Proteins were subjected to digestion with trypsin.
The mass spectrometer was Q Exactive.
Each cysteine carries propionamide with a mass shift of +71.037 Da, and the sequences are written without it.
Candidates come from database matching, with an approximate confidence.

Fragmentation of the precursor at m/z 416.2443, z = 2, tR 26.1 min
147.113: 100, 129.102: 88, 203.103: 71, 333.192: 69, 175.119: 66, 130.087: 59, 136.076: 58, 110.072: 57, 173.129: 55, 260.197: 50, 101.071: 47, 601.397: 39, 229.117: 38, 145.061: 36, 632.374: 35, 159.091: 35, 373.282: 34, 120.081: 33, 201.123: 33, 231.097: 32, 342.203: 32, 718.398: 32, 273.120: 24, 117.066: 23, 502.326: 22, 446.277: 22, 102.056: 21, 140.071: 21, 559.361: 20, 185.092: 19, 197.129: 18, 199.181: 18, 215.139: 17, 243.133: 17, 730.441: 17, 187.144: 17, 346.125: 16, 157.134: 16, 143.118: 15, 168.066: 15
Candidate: TEVELLK [good, 90%]
Modifications: none
Elemental formula: C37H66N8O13
Calculated monoisotopic mass: 830.4749 Da
Error: -1.1 ppm
Explained intensity: 39%
Bonds covered: 6 of 6
Measured neutral mass: 830.474 Da
Peak labels:
y1	147.113
y1-H2O	129.102
a2	203.103
y1-NH3	130.087
y2	260.197
y5	601.397
y3	373.282
b2	231.097
internal VEL	342.203
y4	502.326
imm(E)	102.056
y6	730.441